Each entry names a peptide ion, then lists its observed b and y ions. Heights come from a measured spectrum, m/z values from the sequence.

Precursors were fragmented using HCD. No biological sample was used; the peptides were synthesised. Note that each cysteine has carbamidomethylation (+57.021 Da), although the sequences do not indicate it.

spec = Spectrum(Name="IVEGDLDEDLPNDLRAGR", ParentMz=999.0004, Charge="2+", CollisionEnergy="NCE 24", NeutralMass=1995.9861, mz=[506.29,572.36,628.32,742.36,828.40,871.40,898.49,986.43,1011.57,1099.52,1255.64,1425.64], intensity=[20,80,50,100,50,10,10,70,90,20,20,30], assignment=["y9++","y5","y11++","b7","y15++","b8","y8","b9","y9","b10","y11","b13"])

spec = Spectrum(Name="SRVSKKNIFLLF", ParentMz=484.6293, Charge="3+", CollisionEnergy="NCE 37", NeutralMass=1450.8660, mz=[166.09,244.14,279.17,343.21,343.72,400.74,430.24,457.28,530.82,558.34,587.36,686.43,800.47,913.56,1060.63], intensity=[100,3,7,2,3,6,3,16,20,5,20,5,5,13,5], assignment=["y1","b2","y2","b3","b6++","b7++","b4","b8++","b9++","b5","b10++","b6","b7","b8","b9"])

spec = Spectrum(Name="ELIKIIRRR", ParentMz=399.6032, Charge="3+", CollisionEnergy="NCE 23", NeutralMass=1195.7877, mz=[175.12,243.13,300.71,357.25,421.30,477.84,511.85,534.38], intensity=[8,12,4,15,45,100,7,10], assignment=["y1","b2","y4++","y5++","y6++","y7++","b8++","y8++"])

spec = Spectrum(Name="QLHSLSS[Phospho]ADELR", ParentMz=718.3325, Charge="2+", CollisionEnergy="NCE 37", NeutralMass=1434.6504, mz=[175.12,288.20,379.21,417.25,466.24,532.27,597.76,603.31,1057.46], intensity=[97,100,45,70,13,14,12,44,19], assignment=["y1","y2","b3","y3","b4","y4","y10++","y5","y9"])

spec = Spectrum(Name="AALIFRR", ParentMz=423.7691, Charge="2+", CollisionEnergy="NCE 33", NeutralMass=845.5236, mz=[143.08,175.12,256.17,296.19,331.22,352.73,369.25,388.25,478.29,516.32,591.37,672.42,704.46,775.49], intensity=[38,100,47,18,5,47,6,44,35,2,28,12,15,4], assignment=["b2","y1","b3","y4++","y2","y5++","b4","y6++","y3","b5","y4","b6","y5","y6"])

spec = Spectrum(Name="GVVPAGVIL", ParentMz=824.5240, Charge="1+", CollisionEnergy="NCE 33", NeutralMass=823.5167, mz=[157.10,245.19,256.17,424.26,481.28,569.37,580.35,668.43,693.43], intensity=[15,9,14,14,66,100,34,13,10], assignment=["b2","y2","b3","b5","b6","y6","b7","y7","b8"])